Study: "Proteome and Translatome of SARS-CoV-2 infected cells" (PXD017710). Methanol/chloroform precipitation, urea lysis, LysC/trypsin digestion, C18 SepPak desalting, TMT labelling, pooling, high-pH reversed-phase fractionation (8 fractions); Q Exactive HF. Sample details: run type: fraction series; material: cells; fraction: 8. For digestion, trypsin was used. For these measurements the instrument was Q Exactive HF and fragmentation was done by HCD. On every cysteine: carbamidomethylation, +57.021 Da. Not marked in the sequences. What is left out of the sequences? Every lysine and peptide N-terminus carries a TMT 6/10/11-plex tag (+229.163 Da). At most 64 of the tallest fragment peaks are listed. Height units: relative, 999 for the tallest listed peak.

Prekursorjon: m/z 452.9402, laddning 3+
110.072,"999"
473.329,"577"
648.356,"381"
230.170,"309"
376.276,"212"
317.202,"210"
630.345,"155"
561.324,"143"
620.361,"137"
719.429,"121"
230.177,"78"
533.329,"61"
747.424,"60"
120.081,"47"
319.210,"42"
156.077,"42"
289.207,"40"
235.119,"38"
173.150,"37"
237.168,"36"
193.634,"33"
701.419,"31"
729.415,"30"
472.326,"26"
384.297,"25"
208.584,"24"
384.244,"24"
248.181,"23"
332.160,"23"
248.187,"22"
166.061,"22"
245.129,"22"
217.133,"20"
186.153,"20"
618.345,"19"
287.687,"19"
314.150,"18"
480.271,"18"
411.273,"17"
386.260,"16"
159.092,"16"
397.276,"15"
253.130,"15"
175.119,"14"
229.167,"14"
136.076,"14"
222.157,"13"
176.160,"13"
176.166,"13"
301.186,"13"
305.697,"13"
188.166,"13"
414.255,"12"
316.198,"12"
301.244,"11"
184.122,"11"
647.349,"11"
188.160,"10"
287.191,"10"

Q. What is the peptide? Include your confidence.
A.
1. SPFSVHPK - confident

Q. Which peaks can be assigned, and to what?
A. 110.072: immonium H | 120.081: immonium F | 217.133: internal-PF-CO | 230.170: intact tag | 235.119: internal-HP | 237.168: y2²⁺ | 245.129: internal-PF | 289.207: a1 | 305.697: y3²⁺ | 314.150: internal-PFS-H2O | 317.202: b1 | 332.160: internal-PFS | 376.276: y1 | 386.260: a2 | 414.255: b2 | 473.329: y2 | 533.329: a3 | 561.324: b3 | 620.361: a4 | 630.345: b4-H2O | 648.356: b4 | 719.429: a5 | 729.415: b5-H2O | 747.424: b5

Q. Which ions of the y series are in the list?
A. y1, y2 and y3.